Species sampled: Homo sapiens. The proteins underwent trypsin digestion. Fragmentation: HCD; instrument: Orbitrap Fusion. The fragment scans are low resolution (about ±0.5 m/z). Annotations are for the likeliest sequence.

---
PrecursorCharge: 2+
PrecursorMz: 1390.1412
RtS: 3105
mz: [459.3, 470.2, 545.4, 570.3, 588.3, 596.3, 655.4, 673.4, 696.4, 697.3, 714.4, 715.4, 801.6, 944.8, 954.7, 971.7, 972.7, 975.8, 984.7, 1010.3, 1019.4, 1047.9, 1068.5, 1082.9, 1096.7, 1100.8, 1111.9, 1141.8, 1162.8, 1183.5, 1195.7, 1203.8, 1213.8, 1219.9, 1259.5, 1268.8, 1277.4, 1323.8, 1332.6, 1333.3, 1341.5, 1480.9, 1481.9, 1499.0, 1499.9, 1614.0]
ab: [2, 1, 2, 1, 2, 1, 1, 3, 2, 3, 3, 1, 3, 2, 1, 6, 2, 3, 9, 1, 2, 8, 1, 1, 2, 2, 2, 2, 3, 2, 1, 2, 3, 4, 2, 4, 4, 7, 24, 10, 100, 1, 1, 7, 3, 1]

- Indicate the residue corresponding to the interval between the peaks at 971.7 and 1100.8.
  The separation is 129.1, consistent with glutamate (E) at residue mass 129.0.

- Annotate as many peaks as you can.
  y5	673.4
y6 +K	801.6
y8 +GL	971.7
y9 +E	1100.8
y10 +L	1213.8
y13 +GVE	1499.0
y17^2	984.7
y19^2 +GS(ph)	1096.7
y22^2 +NTE	1268.8
y23^2 +E	1333.3
b4	459.3
b5 +E	588.3
y13-H2O	1480.9
y19-H3PO4^2	1047.9
y21-H3PO4^2	1162.8
y22-H3PO4^2	1219.9
b5-H2O	570.3
b7-H3PO4	714.4
b10-H3PO4	1068.5
b11-H3PO4	1183.5
b22-H3PO4^2	1203.8
p-H3PO4^2	1341.5
b7-H3PO4 M+1	715.4
y8 M+1	972.7
y13 M+1	1499.9

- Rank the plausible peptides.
  - NENTEGS(ph)PQEDGVELEGLKQRLEK (high)

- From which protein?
  DNA topoisomerase 2-alpha (TOP2A, P11388), residues 1241 to 1264.

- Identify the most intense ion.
  That peak, m/z 1341.5, is p-H3PO4^2: the whole peptide after loss of phosphoric acid.

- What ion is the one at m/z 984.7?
  m/z 984.7 is identified as y17^2, representing the last 17 residues (PQEDGVELEGLKQRLEK), charge 2+.